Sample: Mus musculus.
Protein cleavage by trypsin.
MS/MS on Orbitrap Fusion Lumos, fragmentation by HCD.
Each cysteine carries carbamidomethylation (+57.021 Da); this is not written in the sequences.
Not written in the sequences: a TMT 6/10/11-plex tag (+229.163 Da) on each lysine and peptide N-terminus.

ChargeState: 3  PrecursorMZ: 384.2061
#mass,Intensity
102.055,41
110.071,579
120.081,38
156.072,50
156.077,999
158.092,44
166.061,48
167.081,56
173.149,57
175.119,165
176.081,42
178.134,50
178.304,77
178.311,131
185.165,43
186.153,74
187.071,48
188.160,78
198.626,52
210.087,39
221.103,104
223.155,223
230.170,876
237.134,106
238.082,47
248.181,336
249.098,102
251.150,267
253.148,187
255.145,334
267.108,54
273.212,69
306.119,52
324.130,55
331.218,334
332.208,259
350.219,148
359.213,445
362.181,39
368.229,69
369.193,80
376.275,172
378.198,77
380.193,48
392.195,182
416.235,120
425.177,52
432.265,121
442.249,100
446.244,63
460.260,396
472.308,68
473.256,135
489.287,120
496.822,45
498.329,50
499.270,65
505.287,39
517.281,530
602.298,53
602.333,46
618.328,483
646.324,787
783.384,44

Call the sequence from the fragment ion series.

The uncharged mass of the precursor at m/z 384.2061 (3+) is 1149.596 Da.

y series, read from the C-terminus, starting from water plus a proton (19.018):
y1 156.077: +137.059 = H
y2 255.145: +99.068 = V
y3 368.229: +113.084 = L/I
y4 505.287: +137.058 = H
What is left from the last y ion to MH+: 645.32 = a stretch of undetermined residues

b ions, from the N-terminus, starting at a proton (1.007):
b1 359.213: +358.206 = E with the terminal +229.16
b2 460.260: +101.047 = T
b3 517.281: +57.021 = G
b4 646.324: +129.043 = E
b5 783.384: +137.060 = H
Gap between the last b ion and the whole peptide (MH+, less water): 349.21 = a stretch of undetermined residues

Result: ETGEHLVH, 1149.598 Da (calculated). Caveat: nothing in these steps tells L from I.

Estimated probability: 99%
Fragment annotation: 156.077 is y1, 255.145 is y2, 368.229 is y3, 505.287 is y4, 253.148 is y4^2, 359.213 is b1, 460.260 is b2, 517.281 is b3, 646.324 is b4, 783.384 is b5, 392.195 is b5^2, 237.134 is y2-H2O, 350.219 is y3-H2O, 442.249 is b2-H2O, 499.270 is b3-H2O, 331.218 is a1, 432.265 is a2, 489.287 is a3, 618.328 is a4, 187.071 is int(GE), 223.155 is int(HL-CO), 249.098 is int(EH-H2O), 251.150 is int(HL), 267.108 is int(EH), 306.119 is int(GEH-H2O), 324.130 is int(GEH), 362.181 is int(EHL-H2O), 380.193 is int(EHL), 425.177 is int(TGEH), 102.055 is E immonium, 110.071 is H immonium, 230.170 is intact tag